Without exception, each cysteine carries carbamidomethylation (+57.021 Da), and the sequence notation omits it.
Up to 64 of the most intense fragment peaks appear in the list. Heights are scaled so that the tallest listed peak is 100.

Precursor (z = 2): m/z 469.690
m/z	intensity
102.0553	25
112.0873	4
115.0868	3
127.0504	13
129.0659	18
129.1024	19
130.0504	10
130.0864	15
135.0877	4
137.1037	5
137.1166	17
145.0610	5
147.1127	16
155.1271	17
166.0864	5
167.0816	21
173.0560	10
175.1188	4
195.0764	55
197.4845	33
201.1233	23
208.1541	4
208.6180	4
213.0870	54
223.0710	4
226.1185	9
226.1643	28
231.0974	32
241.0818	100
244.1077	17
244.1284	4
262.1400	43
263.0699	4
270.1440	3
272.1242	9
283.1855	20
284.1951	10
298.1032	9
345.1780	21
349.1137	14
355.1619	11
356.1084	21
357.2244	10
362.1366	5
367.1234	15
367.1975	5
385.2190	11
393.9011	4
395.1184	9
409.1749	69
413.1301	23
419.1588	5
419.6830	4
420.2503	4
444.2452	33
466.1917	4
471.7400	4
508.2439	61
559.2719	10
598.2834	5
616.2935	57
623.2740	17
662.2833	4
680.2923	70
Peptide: EEGDVM(+15.99)DK, probability 0.99
Modifications: oxidation on M6
Elemental formula: C36H59N9O18S
Matched intensity: 57%
From protein: Pumilio homolog 1 (PUM1, Q14671)
Species: Homo sapiens
Order taken from the database: none
What each peak is:
- a1, 102.0553
- y1-18, 129.1024
- y1-17, 130.0864
- int(GD-28), 145.0610
- y1, 147.1127
- int(GD), 173.0560
- a2, 231.0974
- b2-18, 241.0818
- y2-18, 244.1284
- y2, 262.1400
- int(M(+15.99)D), 263.0699
- int(GDV), 272.1242
- b3-18, 298.1032
- y3-64, 345.1780
- int(DVM(+15.99)), 362.1366
- y3, 409.1749
- b4-18, 413.1301
- int(GDVM(+15.99)), 419.1588
- y4-64, 444.2452
- y4, 508.2439
- y5-64, 559.2719
- y6-64, 616.2935
- y5, 623.2740
- y6-18, 662.2833
- y6, 680.2923

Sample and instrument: Sampled organism(s): Homo sapiens. The proteins underwent trypsin digestion. Fragmentation by HCD.